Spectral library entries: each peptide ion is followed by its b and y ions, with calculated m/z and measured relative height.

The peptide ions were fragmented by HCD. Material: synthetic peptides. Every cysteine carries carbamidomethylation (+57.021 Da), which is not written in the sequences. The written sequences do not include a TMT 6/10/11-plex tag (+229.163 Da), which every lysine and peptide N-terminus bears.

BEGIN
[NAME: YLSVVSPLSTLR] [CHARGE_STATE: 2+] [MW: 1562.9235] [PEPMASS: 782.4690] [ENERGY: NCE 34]
"m/z","I","Annotation"
"175.119","468","y1"
"288.203","73","y2"
"389.251","28","y3"
"393.234","917","b1"
"476.283","55","y4"
"506.318","514","b2"
"593.350","422","b3"
"686.420","211","y6"
"692.418","413","b4"
"773.452","1000","y7"
"791.486","504","b5"
"872.520","385","y8"
"878.518","504","b6"
"971.588","183","y9"
"1058.620","615","y10"
"1088.655","92","b8"
"1171.704","578","y11"
"1175.687","46","b9"
"1276.735","37","b10"
END

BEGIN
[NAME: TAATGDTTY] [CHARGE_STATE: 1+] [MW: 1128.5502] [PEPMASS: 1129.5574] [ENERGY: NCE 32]
"m/z","I","Annotation"
"283.129","20","y2"
"331.218","260","b1"
"402.255","360","b2"
"473.292","480","b3"
"574.340","300","b4"
"631.361","130","b5"
"746.388","1000","b6"
"799.347","10","y8"
"847.436","260","b7"
"948.484","210","b8"
END

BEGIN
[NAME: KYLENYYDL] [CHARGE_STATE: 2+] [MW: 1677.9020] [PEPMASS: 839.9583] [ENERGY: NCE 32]
"m/z","I","Annotation"
"132.102","10","y1"
"247.129","50","y2"
"410.192","30","y3"
"496.813","280","b4²⁺"
"553.834","820","b5²⁺"
"587.428","70","b1"
"635.366","820","b6²⁺"
"716.897","350","b7²⁺"
"750.491","40","b2"
"774.411","1000","b8²⁺"
"863.576","40","b3"
"992.618","60","b4"
"1106.661","100","b5"
"1269.724","50","b6"
END